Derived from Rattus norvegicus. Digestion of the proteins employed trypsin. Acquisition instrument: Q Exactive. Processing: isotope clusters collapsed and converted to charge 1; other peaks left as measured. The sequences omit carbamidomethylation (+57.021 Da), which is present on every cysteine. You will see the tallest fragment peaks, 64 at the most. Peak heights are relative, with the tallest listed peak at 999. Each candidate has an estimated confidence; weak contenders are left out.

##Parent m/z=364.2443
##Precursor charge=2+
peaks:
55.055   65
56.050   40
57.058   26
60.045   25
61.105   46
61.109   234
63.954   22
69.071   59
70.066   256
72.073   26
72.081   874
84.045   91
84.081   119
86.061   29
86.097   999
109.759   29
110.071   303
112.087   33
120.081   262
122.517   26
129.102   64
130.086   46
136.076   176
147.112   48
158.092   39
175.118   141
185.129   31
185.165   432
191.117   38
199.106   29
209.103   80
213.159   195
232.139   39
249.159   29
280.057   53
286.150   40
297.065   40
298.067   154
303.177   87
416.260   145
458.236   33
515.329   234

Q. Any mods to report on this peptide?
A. Negative.

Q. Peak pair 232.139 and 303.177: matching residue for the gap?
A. A residue mass of 71.037, that of alanine (A), matches the observed gap of 71.038.

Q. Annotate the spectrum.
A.
175.118 → y1
232.139 → y2
303.177 → y3
416.260 → y4
515.329 → y5
213.159 → b2
158.092 → y1-NH3
286.150 → y3-NH3
185.165 → a2
185.129 → int(LA)
72.081 → imm. V
86.097 → imm. L/I
112.087 → imm. R-NH3

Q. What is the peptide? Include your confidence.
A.
1) VLVLAGR (secure, 99%)

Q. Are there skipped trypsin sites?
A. None present.